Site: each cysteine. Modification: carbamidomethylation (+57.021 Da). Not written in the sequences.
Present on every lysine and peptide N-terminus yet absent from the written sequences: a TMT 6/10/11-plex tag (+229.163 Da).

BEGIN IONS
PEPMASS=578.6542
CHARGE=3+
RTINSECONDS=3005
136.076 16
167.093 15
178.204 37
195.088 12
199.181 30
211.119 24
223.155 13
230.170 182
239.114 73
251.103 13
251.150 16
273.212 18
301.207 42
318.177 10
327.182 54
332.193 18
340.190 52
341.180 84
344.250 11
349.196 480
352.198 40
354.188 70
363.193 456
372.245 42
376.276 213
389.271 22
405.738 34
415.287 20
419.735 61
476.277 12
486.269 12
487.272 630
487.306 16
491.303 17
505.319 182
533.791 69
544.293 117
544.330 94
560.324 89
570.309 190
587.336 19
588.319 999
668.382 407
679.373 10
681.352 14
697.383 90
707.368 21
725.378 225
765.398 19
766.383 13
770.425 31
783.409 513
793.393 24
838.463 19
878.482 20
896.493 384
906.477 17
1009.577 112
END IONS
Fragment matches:
y1+ +K: 376.276
y2+ +E: 505.319
y3+ +Y: 668.382
y4+ +D: 783.409
y5+ +I: 896.493
y6+ +L: 1009.577
b1+ +A: 301.207
b2+ +A: 372.245
b3+ +D: 487.272
b4+ +T: 588.319
b5+ +H: 725.378
b5++: 363.193
b6+ +L: 838.463
b6++: 419.735
b7++ +I: 476.277
b8++ +D: 533.791
y2-H2O+: 487.306
y4-H2O+: 765.398
y4-NH3+: 766.383
y5-H2O+: 878.482
b4-H2O+: 570.309
b5-H2O+: 707.368
b5-H2O++: 354.188
a1+: 273.212
a2+: 344.250
a4+: 560.324
a5+: 697.383
int TH-CO: 211.119
int HL-CO: 223.155
int TH: 239.114
int HL: 251.150
int THL: 352.198
Imm-Y: 136.076
intact tag: 230.170
Call: AADTHLIDYEK (99%)
PTMs: only the fixed ones
Monoisotopic mass: 1732.9401 Da
Intensity explained: 81%
Bond coverage: 10 of 10
Source protein: Ectonucleoside triphosphate diphosphohydrolase 5 (Entpd5, Q9WUZ9)
Measured neutral mass: 1732.941 Da
Order not fixed by the main ion series: none

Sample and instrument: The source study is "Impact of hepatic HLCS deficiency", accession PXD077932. Sample organism: Mus musculus. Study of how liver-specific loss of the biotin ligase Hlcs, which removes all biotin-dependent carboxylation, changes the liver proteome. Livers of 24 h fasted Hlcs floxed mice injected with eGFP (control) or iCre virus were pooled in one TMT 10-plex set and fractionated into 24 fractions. Experimental condition: run type: fraction series; material: liver; genotype: Hlcs floxed; time: 24 h fasted; tmt mix: eGFP-injected control and iCre-injected Hlcs liver knockout; fraction: 15. Proteins were cut into peptides with trypsin. Precursors were fragmented using HCD; instrument: Orbitrap Fusion Lumos.